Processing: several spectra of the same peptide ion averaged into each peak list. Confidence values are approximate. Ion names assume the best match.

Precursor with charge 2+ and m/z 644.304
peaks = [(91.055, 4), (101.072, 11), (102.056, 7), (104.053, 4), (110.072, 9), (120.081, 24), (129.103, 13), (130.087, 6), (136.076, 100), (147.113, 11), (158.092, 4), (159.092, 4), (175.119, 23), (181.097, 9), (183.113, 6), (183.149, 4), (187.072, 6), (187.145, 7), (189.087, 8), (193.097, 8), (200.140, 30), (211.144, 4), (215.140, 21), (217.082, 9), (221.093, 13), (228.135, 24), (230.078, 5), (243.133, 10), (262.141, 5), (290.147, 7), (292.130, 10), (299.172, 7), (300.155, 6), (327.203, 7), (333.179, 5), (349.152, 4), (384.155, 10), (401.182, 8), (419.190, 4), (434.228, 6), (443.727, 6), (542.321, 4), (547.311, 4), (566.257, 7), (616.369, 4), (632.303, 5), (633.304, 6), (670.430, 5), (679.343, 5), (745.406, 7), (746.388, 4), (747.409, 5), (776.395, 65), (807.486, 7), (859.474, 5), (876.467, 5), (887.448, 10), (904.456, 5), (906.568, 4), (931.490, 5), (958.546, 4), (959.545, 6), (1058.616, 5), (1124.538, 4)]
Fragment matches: 175.119 is y1 +R, 290.147 is y2 +D, 419.190 is y3 +E, 566.257 is y4 +F, 679.343 is y5 +L, 776.395 is y6 +P, 904.456 is y7 +Q, 1124.538 is y9 +GY, 221.093 is b2 +YG, 384.155 is b3 +Y, 158.092 is y1-NH3, 401.182 is y3-H2O, 443.727 is y7-H2O++, 193.097 is a2, 183.149 is internal PL-CO, 211.144 is internal PL, 292.130 is internal YQ, 349.152 is internal GYQ, 101.072 is immonium Q, 102.056 is immonium E, 120.081 is immonium F, 136.076 is immonium Y
Candidates, best first:
1) YGYQPLFEDR | confident
Mods: none
Monoisotopic mass: 1286.5932 Da
Share of listed intensity explained: 51%
Backbone bonds with an ion: 9 of 9
Species: Escherichia coli

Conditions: Sample organism: Escherichia coli. MS2 fragmentation method: HCD.